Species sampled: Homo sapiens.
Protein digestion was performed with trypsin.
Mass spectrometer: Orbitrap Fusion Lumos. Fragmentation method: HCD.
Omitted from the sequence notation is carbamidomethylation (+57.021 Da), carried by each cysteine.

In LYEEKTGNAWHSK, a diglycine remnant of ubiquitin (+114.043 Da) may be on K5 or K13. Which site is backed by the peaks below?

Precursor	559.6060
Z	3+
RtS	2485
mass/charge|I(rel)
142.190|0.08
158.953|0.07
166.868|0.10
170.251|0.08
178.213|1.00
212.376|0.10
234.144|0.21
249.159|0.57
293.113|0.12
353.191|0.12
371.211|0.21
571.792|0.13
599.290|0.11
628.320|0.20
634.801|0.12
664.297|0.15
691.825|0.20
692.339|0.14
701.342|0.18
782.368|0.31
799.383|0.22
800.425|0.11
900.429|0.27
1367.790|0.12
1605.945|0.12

Site: K5. Peptide: LYEEK(+114.04)TGNAWHSK. Looking at y(2) at 234.144, y(7) at 799.383 and y(8) at 900.429, the match is with K5, not with K13.

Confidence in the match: 99%
Explained peaks: 234.14 [y(2)]; 249.16 [a(2)]; 293.11 [int(YE)]; 353.19 [y(3)-H2O]; 571.79 [y(9)^2]; 628.32 [y(5)]; 664.30 [int(YEEK(+114.04))]; 691.83 [y(11)-H2O^2]; 782.37 [y(12)^2]; 799.38 [y(7)]; 900.43 [y(8)]